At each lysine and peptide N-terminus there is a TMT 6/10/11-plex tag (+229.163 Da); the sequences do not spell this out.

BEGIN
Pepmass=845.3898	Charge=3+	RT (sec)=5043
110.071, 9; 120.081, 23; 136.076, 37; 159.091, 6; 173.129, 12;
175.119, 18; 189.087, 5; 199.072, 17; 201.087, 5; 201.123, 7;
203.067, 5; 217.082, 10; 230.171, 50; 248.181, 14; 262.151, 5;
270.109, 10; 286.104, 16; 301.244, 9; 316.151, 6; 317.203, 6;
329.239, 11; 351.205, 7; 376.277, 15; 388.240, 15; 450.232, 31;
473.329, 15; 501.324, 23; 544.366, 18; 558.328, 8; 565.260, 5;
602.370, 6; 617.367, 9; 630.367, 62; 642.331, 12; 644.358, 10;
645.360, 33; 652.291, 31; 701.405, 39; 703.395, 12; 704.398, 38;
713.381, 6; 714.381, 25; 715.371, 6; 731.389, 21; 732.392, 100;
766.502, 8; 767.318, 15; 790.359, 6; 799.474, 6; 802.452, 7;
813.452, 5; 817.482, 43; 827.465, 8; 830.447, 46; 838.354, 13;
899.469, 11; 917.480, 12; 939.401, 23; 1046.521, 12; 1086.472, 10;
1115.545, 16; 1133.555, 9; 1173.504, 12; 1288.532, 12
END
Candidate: SALEAESESLDSFTADSDSTSR
ID confidence: firm
Formula: C100[13C]4H165N26[15N]O46
Precursor mass error: -1.2 ppm
Matched intensity: 54%
Bond coverage: 20 of 21
Protein match: Synaptotagmin-like protein 4 (SYTL4, Q96C24)
Protein positions: 193-214
Observed mass: 2533.148 Da
Labelled peaks: imm(F) 120.081 | int(SL-CO) 173.129 | y1 175.119 | int(ST) 189.087 | int(ES-H2O) 199.072 | int(EA) 201.087 | int(SL) 201.123 | int(DS) 203.067 | int(ES) 217.082 | cleaved tag 230.171 | y2 262.151 | int(SLD) 316.151 | b1 317.203 | b2 388.240 | y4 450.232 | a3 473.329 | b3 501.324 | y5 565.260 | a4 602.370 | b4 630.367 | y6 652.291 | b5 701.405 | y7 767.318 | a6 802.452 | b6 830.447 | y8 838.354 | b7-H2O 899.469 | b7 917.480 | y9 939.401 | b8 1046.521 | y10 1086.472 | b9-H2O 1115.545 | b9 1133.555 | y11 1173.504 | y12 1288.532

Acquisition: The sample under study is from Homo sapiens. The sample: strain: HUDEP2; material: cells; mixed conditions: wild type and HBB knockout. Cleavage enzyme: trypsin. The instrument in this experiment was LTQ Orbitrap; ions were fragmented by HCD.